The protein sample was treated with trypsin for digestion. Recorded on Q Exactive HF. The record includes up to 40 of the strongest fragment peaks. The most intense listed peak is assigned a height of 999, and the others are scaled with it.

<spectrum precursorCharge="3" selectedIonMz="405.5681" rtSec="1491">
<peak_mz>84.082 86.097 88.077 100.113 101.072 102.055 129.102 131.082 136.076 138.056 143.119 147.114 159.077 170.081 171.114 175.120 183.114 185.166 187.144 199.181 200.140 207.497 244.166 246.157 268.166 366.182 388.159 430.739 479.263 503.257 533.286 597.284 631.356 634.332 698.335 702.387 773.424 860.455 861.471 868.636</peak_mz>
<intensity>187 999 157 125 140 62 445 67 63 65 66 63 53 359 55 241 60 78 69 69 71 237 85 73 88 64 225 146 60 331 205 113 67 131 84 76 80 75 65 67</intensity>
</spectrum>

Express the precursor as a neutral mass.
The neutral mass is 1213.682 Da, from (m/z − 1.00728) × 3.

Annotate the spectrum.
175.120 [y(1)]; 246.157 [y(2)]; 503.257 [y(5)]; 631.356 [y(6)]; 702.387 [y(7)]; 773.424 [y(8)]; 860.455 [y(9)]; 430.739 [y(9) 2+]; 101.072 [a(2)]; 84.082 [immonium K-NH3]; 86.097 [immonium L/I]; 102.055 [immonium E]

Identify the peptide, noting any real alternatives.
AGIISAAKAGEAR (high)

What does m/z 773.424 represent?
Peak at m/z 773.424, assigned y(8): the last 8 residues (AAKAGEAR), charge 1+.